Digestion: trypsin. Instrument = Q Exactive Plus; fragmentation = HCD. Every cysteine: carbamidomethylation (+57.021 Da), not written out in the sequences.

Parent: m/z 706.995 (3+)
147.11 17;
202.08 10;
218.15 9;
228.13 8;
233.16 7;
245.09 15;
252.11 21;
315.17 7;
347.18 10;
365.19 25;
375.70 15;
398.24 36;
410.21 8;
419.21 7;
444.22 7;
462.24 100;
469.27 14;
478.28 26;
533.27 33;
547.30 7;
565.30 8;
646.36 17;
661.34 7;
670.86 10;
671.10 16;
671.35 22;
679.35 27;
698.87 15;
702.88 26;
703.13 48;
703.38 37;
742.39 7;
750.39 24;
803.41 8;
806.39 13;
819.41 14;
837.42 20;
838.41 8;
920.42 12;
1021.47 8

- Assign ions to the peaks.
  y1: 147.11
SN internal: 202.08
y2: 218.15
NI internal: 228.13
PM(ox) internal: 245.09
b2: 252.11
y6-NH3²⁺: 315.17
b3-H2O: 347.18
b3: 365.19
b7²⁺: 375.70
y4-CH4SO: 398.24
b8-H2O²⁺: 410.21
b8²⁺: 419.21
y4-H2O: 444.22
y4: 462.24
y5-CH4SO: 469.27
b4: 478.28
y5: 533.27
b5: 565.30
y6: 646.36
b6-H2O: 661.34
b6: 679.35
y7-CH4SO: 742.39
b7: 750.39
y7: 806.39
b8-H2O: 819.41
b8: 837.42
y8: 920.42
y9: 1021.47

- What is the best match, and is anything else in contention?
  HNIISNASCTTNCLAPM(ox)AK
Confidence: very likely